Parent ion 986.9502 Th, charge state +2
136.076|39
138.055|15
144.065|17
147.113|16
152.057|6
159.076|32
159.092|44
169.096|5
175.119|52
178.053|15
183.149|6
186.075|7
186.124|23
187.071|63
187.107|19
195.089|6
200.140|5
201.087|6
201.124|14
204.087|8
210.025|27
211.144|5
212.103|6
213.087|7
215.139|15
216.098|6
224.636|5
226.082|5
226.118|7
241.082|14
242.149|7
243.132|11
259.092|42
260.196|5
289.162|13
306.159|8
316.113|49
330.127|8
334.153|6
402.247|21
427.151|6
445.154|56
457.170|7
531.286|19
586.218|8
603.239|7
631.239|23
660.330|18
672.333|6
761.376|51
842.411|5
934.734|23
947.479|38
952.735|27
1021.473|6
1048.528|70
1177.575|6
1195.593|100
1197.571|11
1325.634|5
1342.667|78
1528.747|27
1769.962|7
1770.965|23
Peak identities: y1 +R at 175.119; y2 +N at 289.162; y3 +L at 402.247; y4 +E at 531.286; y5 +E at 660.330; y6 +T at 761.376; y7 +K[Carboxymethyl] at 947.479; y8 +T at 1048.528; y9 +F at 1195.593; y10 +F at 1342.667; y11 +W at 1528.747; b2 +DA at 187.071; b3 +E at 316.113; b4 +E at 445.154; b5 +W at 631.239; y9-H2O at 1177.575; y10-NH3 at 1325.634; b4-H2O at 427.151; a2 at 159.076; a5 at 603.239; internal AE at 201.087; internal EL-CO at 215.139; internal EE-H2O at 241.082; internal EL at 243.132; internal EE at 259.092; internal WF-CO at 306.159; internal AEE at 330.127; internal WF at 334.153; immonium W at 159.092
Sequence: DAEEWFFTK[Carboxymethyl]TEELNR (fair, 75%)

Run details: Experimental condition: material: archaeological vase residue (pulverized pottery); extract: SDS digest with trypsin (S-Trap). The digesting enzyme was trypsin. Measured on Q Exactive Plus (HCD).